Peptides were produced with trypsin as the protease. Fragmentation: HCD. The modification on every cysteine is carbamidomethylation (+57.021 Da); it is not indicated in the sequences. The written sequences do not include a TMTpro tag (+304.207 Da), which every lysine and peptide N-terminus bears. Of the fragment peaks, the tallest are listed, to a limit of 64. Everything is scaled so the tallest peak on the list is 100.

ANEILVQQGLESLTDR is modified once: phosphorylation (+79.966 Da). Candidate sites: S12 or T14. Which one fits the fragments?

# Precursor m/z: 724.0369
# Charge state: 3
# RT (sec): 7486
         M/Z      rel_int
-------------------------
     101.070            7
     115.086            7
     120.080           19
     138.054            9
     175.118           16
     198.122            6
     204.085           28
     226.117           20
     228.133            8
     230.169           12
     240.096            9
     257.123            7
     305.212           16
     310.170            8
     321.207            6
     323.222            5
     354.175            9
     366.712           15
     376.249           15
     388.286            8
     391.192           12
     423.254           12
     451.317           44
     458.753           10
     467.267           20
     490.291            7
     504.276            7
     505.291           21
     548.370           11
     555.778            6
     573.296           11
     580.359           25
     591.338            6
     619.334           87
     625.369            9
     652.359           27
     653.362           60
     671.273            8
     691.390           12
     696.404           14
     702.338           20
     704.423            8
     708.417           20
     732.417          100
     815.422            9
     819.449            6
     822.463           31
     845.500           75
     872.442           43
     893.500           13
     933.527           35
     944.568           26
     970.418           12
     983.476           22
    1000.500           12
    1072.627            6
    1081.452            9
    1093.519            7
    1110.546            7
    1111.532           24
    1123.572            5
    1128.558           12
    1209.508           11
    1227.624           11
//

Position of the modification: S12. Written out: ANEILVQQGLES(ph)LTDR. A fit to y3 at 391.192 and y4 at 504.276 is obtained with S12 and not with T14.

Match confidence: 99%
Matched peaks: [(101.070, "immonium Q"), (175.118, "y1"), (228.133, "VQ internal"), (257.123, "QQ internal"), (305.212, "tag ion"), (376.249, "b1"), (391.192, "y3"), (490.291, "b2"), (504.276, "y4"), (573.296, "y5-H3PO4"), (591.338, "a3"), (619.334, "b3"), (671.273, "y5"), (702.338, "y6-H3PO4"), (704.423, "a4"), (732.417, "b4"), (815.422, "y7-H3PO4"), (845.500, "b5"), (872.442, "y8-H3PO4"), (944.568, "b6"), (970.418, "y8"), (1000.500, "y9-H3PO4"), (1072.627, "b7"), (1081.452, "y9-NH3"), (1128.558, "y10-H3PO4"), (1209.508, "y10-NH3"), (1227.624, "y11-H3PO4")]